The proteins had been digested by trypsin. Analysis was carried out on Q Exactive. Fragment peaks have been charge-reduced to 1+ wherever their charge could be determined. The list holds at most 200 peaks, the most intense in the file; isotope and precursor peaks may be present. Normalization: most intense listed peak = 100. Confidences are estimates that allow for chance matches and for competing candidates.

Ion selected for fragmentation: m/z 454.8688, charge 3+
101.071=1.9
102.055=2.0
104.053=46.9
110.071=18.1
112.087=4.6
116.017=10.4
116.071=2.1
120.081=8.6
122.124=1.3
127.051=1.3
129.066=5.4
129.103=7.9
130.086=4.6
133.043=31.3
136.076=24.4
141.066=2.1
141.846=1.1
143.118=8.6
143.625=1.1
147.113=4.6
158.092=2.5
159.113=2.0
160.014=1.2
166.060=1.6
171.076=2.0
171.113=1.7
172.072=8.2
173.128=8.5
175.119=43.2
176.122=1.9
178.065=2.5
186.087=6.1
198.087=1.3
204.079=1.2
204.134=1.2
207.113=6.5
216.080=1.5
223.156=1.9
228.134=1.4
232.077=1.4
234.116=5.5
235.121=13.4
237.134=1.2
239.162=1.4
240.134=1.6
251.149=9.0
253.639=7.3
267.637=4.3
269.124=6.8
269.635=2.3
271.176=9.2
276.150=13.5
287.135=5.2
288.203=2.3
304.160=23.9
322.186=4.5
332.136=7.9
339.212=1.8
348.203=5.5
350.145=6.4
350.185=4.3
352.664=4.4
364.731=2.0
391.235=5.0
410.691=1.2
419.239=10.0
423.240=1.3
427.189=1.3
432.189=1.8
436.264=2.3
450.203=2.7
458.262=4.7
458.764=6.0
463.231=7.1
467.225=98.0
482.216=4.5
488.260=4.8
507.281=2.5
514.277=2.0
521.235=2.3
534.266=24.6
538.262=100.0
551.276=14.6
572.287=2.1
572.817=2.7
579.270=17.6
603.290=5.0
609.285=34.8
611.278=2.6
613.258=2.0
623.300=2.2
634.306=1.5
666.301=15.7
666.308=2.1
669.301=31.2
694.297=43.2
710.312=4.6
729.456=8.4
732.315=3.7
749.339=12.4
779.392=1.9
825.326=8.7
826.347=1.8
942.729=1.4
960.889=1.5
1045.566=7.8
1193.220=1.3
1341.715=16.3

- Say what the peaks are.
  m/z 175.119: y1
m/z 304.160: y2
m/z 467.225: y3
m/z 234.116: y3^2
m/z 538.262: y4
m/z 269.635: y4^2
m/z 669.301: y5
m/z 350.145: b3
m/z 463.231: b4
m/z 534.266: b5
m/z 267.637: b5^2
m/z 694.297: b6
m/z 158.092: y1-NH3
m/z 287.135: y2-NH3
m/z 450.203: y3-NH3
m/z 521.235: y4-NH3
m/z 332.136: b3-H2O
m/z 666.301: a6
m/z 204.079: internal AC[Carbamidomethyl]-CO
m/z 223.156: internal HL-CO
m/z 232.077: internal AC[Carbamidomethyl]
m/z 235.121: internal PH
m/z 251.149: internal HL
m/z 322.186: internal HLA
m/z 348.203: internal PHL
m/z 419.239: internal PHLA
m/z 482.216: internal HLAC[Carbamidomethyl]
m/z 579.270: internal PHLAC[Carbamidomethyl]
m/z 710.312: internal PHLAC[Carbamidomethyl]M
m/z 102.055: immonium E
m/z 104.053: immonium M
m/z 110.071: immonium H
m/z 112.087: immonium R-NH3
m/z 133.043: immonium C(cam)
m/z 136.076: immonium Y
m/z 176.122: y1 M+1

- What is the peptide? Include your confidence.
  1) DPHLAC[Carbamidomethyl]MAYER, 99%

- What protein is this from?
  Clathrin heavy chain (NEMVEDRAFT_v1g163153, A7RVC0), residues 914 to 924.

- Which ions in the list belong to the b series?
  b3, b4, b5 and b6.

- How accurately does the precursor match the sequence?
  Since the calculated m/z is 454.8692, the error works out to -0.8 ppm.

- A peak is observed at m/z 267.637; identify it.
  The ion b5^2 accounts for m/z 267.637: the first 5 residues (DPHLA), charge 2+.